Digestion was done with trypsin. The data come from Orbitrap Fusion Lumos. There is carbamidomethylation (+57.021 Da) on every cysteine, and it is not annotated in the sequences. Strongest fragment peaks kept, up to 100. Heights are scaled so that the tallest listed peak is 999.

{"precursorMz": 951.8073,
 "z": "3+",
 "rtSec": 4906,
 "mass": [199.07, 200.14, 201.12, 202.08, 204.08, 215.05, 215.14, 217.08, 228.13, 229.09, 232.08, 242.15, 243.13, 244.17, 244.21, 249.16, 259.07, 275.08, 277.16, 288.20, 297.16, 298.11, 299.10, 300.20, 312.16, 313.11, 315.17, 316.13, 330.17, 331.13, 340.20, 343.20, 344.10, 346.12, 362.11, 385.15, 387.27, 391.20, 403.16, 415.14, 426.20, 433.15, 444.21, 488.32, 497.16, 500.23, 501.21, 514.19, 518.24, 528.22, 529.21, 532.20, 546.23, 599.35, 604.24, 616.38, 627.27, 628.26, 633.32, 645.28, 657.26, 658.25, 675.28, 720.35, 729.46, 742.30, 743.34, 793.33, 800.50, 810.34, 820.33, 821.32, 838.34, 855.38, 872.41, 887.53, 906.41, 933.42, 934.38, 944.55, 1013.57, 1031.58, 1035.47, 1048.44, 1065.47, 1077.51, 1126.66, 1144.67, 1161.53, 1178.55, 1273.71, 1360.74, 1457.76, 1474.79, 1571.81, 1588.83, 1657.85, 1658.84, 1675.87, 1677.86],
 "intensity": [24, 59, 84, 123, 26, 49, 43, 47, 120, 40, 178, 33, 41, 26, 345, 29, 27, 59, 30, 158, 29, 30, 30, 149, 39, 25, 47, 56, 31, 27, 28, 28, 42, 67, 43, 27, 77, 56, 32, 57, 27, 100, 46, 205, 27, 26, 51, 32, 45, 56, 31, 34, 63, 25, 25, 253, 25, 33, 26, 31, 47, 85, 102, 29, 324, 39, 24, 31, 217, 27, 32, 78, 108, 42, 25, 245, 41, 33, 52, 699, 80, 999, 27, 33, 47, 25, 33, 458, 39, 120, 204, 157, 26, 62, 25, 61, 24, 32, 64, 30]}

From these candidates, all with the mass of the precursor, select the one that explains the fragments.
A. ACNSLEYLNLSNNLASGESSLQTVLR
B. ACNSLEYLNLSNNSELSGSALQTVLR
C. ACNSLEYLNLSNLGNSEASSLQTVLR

ACNSLEYLNLSNNSELSGSALQTVLR, labeled B.

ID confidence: very high
Fragment matches: 1031.58 y10 | 944.55 y9 | 1144.67 y11 | 729.46 y6 | 616.38 y5 | 887.53 y8 | 800.50 y7 | 488.32 y4 | 1273.71 y12 | 232.08 b2 | 288.20 y2 | 1360.74 y13 | 202.08 NS internal | 1178.55 b10 | 228.13 LN internal | 838.34 b7 | 675.28 b6 | 433.15 b4 | 658.25 b6-NH3 | 201.12 SL internal | 1013.57 y10-H2O | 821.32 b7-NH3 | 387.27 y3 | 346.12 b3 | 1675.87 y16 | 546.23 b5 | 1474.79 y14 | 1588.83 y15 | 275.08 CN internal | 200.14 LN-CO internal | 415.14 b4-H2O | 528.22 b5-H2O | 391.20 YLN internal | 316.13 SNN internal | 657.26 b6-H2O | 1065.47 b9 | 217.08 SE internal | 315.17 NSL internal | 444.21 NSLE internal | 518.24 a5 | 362.11 CNS internal | 215.14 LE-CO internal | 344.10 CNS-H2O internal | 243.13 LE internal | 229.09 NN internal | 1161.53 b10-NH3 | 312.16 SLE-H2O internal | 242.15 LQ internal | 933.42 b8-H2O | 1126.66 y11-H2O | 1048.44 b9-NH3 | 820.33 b7-H2O | 1658.84 y16-NH3 | 403.16 SNNS internal | 330.17 SLE internal | 529.21 b5-NH3 | 298.11 SNN-H2O internal | 277.16 YL internal | 297.16 NSL-H2O internal | 249.16 YL-CO internal | 343.20 LQT internal | 810.34 a7 | 331.13 NSE internal | 204.08 a2 | 1457.76 y14-NH3 | 313.11 NSE-H2O internal | 1571.81 y15-NH3 | 599.35 y5-NH3 | 199.07 SE-H2O internal | 1657.85 y16-H2O